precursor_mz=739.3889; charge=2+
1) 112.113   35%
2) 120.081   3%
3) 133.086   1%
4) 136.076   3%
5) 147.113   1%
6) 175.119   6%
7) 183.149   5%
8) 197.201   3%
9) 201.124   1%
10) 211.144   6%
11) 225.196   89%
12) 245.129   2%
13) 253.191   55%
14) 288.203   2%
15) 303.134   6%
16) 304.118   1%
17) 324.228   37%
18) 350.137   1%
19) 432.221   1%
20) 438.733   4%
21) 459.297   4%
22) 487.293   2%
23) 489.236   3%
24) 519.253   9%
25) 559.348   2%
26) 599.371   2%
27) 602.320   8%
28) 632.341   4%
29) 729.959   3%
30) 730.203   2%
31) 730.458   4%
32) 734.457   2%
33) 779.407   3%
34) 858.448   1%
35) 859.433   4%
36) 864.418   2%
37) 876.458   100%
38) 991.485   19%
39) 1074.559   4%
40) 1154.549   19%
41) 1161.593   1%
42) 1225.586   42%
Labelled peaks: 175.119 y1 +R, 432.221 y3 +QE, 519.253 y4 +S, 632.341 y5 +I, 779.407 y6 +F, 876.458 y7 +P, 438.733 y7++, 991.485 y8 +D, 1154.549 y9 +Y, 1225.586 y10 +A, 253.191 b2 +[+26.0157]-LL, 324.228 b3 +A, 487.293 b4 +Y, 602.320 b5 +D, 858.448 y7-H2O, 859.433 y7-NH3, 112.113 a1, 225.196 a2, 459.297 a4, 201.124 IS internal, 245.129 PF internal, 350.137 AYD internal, 120.081 imm(F), 136.076 imm(Y)
Possible sequences:
* [+26.0157]-LLAYDPFISQER	strong, 85%
Modifications: an acetaldehyde adduct on the N-terminus; Error: +1.3 ppm; Explained intensity: 90%; Protein's organism: Synechocystis sp.; Residues whose order the peaks leave open: L1-L2, Q10-E11

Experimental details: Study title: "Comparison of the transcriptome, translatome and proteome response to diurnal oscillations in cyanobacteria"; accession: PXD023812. Taxonomy: Synechocystis sp. PCC 6803 substr. GT-I. Conditions of this sample: strain: PCC 6803 substrain GT-I; material: cells; medium: BG-11; setting: turbidostat photobioreactor, artificial day-night light regime, 7% CO2. Proteins were cut into peptides with trypsin. Spectra were acquired by HCD fragmentation; the instrument was Q Exactive HF.